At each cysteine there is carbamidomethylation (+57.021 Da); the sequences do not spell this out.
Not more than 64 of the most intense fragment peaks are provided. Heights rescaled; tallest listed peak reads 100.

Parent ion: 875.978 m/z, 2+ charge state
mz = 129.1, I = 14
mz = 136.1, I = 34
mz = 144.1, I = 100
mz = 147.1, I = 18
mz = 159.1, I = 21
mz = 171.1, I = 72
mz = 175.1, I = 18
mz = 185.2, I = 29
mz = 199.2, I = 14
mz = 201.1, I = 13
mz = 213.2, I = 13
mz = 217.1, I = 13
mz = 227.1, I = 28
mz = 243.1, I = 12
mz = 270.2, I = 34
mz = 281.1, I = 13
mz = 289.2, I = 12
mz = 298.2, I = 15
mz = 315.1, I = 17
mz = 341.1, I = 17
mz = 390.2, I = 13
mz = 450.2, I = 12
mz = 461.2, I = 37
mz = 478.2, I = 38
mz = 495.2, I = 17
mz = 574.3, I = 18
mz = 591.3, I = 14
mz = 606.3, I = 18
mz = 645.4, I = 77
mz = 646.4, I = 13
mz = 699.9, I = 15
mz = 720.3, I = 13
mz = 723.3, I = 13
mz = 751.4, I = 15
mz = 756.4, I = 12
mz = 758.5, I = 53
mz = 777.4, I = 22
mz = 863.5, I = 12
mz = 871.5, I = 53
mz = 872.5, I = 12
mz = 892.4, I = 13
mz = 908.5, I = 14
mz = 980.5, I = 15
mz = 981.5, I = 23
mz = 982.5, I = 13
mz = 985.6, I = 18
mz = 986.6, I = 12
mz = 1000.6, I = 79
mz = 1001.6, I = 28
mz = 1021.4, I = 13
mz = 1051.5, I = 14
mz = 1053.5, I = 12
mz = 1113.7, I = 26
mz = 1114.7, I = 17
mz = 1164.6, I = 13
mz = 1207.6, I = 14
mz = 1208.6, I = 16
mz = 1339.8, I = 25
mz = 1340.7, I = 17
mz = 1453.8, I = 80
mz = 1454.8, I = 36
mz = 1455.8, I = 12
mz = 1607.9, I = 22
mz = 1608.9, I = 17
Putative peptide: LALLVKIY[+79.9663]GNDPNLK
Conf.: 98%
Competing matches: n/a
Explained intensity: 25% | Residues the ladder does not order: L1-A2, L4-K6, Y8-G9, N10-L14
Peaks accounted for: 147.1 y1, 1000.6 y8, 1113.7 y9, 1453.8 y12, 185.2 b2, 298.2 b3, 1051.5 b9, 129.1 y1-H2O, 270.2 a3, 1001.6 y8 isotope, 1114.7 y9 isotope, 1454.8 y12 isotope

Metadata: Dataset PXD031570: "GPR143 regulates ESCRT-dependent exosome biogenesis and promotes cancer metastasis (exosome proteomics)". In terms of species, the sample is from Homo sapiens. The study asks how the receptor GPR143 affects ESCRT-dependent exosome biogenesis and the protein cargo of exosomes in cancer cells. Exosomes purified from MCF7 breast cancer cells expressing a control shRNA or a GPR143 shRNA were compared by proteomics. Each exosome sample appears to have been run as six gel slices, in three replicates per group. Recorded for this sample: strain: MCF7; material: exosomes. The experiment used Q Exactive as its mass spectrometer. Fragments were measured at unit resolution, so match them within 0.5 m/z.